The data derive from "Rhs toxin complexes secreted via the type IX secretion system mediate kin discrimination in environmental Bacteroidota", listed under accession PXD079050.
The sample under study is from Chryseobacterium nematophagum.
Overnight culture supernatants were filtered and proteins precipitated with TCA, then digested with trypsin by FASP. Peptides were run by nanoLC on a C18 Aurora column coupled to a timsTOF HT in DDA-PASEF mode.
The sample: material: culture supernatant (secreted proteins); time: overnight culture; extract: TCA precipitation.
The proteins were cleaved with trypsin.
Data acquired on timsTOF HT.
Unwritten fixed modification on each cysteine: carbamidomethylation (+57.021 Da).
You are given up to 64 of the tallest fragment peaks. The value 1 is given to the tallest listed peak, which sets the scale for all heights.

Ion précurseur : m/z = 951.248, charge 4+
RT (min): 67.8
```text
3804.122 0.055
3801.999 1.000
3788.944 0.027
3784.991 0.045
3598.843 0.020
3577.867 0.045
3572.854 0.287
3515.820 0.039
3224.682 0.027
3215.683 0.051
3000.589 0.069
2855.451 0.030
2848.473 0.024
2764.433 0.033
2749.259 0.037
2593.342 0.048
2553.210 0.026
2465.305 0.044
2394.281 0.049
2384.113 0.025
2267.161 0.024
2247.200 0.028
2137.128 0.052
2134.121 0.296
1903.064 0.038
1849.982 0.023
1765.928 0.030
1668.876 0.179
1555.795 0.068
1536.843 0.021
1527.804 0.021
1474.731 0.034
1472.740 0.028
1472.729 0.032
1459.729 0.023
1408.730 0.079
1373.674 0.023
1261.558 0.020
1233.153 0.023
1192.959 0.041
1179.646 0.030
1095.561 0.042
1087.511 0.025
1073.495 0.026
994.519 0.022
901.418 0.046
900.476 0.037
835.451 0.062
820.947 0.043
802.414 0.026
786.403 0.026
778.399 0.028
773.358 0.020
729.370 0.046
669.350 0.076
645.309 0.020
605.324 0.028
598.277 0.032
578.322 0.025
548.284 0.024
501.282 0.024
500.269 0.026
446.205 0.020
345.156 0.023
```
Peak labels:
578.322 y5
1536.843 y13
2134.121 y19
2247.200 y20
2394.281 y21
2465.305 y22
1233.153 y22++
2764.433 y25
3000.589 y27
3515.820 y32
3572.854 y33
802.414 b8
1095.561 b11
548.284 b11++
669.350 b13++
1408.730 b14
1555.795 b15
778.399 b15++
1668.876 b16
1765.928 b17
3224.682 b30
3598.843 b33
1527.804 a15
3801.999 prec
What it could be:
#1 TKGGMIVDVHGIEAFLPGSQIDVKPIKDYDQFVGK (90%)
PTMs: none
Formula: C173H273N43O51S
Calculated mass: 3800.9811 Da
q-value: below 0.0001
Taxon: Chryseobacterium nematophagum
Observed mass: 3800.963 Da
Residues whose order the peaks leave open: T1-K2, G4-D8, V9-H10, I12-E13, G18-D22, V23-D30, Q31-V33, G34-K35